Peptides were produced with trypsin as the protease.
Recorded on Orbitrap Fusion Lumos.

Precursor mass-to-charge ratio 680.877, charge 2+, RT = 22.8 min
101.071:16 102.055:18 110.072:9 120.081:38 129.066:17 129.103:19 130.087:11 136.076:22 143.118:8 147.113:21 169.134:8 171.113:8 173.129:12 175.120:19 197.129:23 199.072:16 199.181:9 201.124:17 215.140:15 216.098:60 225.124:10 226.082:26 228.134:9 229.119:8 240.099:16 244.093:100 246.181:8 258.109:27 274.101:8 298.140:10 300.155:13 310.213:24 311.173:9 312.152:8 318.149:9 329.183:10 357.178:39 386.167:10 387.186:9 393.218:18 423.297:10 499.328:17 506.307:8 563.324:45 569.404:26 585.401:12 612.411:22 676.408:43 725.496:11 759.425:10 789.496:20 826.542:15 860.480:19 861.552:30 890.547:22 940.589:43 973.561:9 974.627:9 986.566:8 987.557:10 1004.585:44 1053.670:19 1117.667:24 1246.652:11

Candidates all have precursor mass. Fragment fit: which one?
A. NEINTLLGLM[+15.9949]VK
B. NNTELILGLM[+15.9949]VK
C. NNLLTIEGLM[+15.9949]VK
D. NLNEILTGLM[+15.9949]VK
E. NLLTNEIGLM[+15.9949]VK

Answer: A (NEINTLLGLM[+15.9949]VK). How many b and y ions match? 12 for A, 7 for B, 5 for C, 7 for D and 7 for E.

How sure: 0.99
What each peak is:
102.06	E immonium
129.10	y1-H2O
130.09	y1-NH3
143.12	int LG-CO
147.11	y1
171.11	int LG
197.13	int TL-H2O
215.14	int TL
216.10	a2
226.08	b2-H2O
228.13	int IN
244.09	b2
246.18	y2
318.15	int GLM[+15.9949]
329.18	a3
357.18	b3
393.22	y3
499.33	y5-CH4SO
506.31	y4
563.32	y5
612.41	y6-CH4SO
676.41	y6
725.50	y7-CH4SO
789.50	y7
826.54	y8-CH4SO
890.55	y8
940.59	y9-CH4SO
986.57	y9-H2O
987.56	y9-NH3
1004.59	y9
1053.67	y10-CH4SO
1117.67	y10